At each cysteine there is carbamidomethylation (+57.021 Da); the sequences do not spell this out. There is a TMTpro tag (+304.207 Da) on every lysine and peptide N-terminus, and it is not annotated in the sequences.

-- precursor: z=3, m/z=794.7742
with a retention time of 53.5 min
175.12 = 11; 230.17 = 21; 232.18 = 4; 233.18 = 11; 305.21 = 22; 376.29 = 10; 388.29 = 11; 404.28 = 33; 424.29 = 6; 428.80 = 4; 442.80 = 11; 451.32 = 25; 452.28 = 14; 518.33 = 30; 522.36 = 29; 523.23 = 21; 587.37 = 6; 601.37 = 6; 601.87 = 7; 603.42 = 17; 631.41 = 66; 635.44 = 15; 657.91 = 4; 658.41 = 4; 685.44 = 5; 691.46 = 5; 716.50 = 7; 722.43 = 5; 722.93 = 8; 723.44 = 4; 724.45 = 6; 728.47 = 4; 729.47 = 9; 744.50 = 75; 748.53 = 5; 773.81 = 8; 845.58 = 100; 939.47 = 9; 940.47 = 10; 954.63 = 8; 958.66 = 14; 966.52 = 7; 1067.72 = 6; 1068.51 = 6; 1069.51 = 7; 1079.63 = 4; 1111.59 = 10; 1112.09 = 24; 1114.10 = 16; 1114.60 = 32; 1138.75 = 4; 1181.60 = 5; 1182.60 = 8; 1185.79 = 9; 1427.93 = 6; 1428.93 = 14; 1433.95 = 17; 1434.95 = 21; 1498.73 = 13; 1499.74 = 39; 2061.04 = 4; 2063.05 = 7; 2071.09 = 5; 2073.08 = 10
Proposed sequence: FKPGYLEATLNW(diox)FR
Posterior probability: 40%
Lower-ranked matches: none close
Neutral mass: 2381.301 Da
Labelled peaks: 175.12 [y1]; 305.21 [whole tag]; 424.29 [a1]; 442.80 [b2++]; 452.28 [b1]; 523.23 [y3-NH3]; 601.37 [b5++]; 601.87 [b5++ iso1]; 657.91 [b6++]; 658.41 [b6++ iso1]; 722.43 [b7++]; 722.93 [b7++ iso1]; 939.47 [y7]; 940.47 [y7 iso1]; 1068.51 [y8]; 1069.51 [y8 iso1]; 1181.60 [y9]; 1182.60 [y9 iso1]; 1498.73 [y12]

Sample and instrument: Sample: Homo sapiens. Conditions of this sample: material: cells; health: childhood B cell precursor acute lymphoblastic leukemia; extract: soluble protein after heat treatment; fraction: 56. Proteins were digested with trypsin. Fragmentation by HCD; spectra measured on Q Exactive HF.